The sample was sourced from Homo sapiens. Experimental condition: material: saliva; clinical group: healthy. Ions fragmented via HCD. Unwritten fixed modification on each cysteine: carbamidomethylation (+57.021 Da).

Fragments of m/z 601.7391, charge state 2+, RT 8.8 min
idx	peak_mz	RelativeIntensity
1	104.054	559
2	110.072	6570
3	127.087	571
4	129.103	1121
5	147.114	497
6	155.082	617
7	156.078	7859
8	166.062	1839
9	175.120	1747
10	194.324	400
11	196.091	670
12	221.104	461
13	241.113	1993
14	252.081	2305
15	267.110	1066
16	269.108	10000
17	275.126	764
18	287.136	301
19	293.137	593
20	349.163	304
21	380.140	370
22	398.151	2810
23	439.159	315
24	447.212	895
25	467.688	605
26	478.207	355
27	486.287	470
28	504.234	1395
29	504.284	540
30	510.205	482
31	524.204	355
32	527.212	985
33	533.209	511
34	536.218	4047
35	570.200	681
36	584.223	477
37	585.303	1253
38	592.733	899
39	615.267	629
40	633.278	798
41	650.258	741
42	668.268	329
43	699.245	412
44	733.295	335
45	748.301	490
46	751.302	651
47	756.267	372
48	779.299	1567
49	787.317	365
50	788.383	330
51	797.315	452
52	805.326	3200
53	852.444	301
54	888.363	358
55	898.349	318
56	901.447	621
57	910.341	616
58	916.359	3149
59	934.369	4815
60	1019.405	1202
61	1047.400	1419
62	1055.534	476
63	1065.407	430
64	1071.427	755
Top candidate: MHEGDEGPGHH, probability 99%
PTMs: none; Calculated monoisotopic mass: 1201.4571 Da; Error: +5.5 ppm; Share of listed intensity explained: 75%; Precursor neutral mass: 1201.464 Da; Residues whose order the peaks leave open: P8-G9
Assignments: 156.078 [y1], 293.137 [y2], 447.212 [y4], 504.234 [y5], 633.278 [y6], 748.301 [y7], 805.326 [y8], 934.369 [y9], 467.688 [y9(2+)], 1071.427 [y10], 536.218 [y10(2+)], 269.108 [b2], 398.151 [b3], 570.200 [b5], 699.245 [b6], 756.267 [b7], 910.341 [b9], 1047.400 [b10], 524.204 [b10(2+)], 275.126 [y2-H2O], 615.267 [y6-H2O], 787.317 [y8-H2O], 916.359 [y9-H2O], 527.212 [y10-H2O(2+)], 380.140 [b3-H2O], 241.113 [a2], 1019.405 [a10], 592.733 [p-H2O(2+)], 127.087 [int GP-CO], 155.082 [int GP], 267.110 [int HE], 349.163 [int GPGH], 439.159 [int HEGD], 104.054 [Imm-M], 110.072 [Imm-H]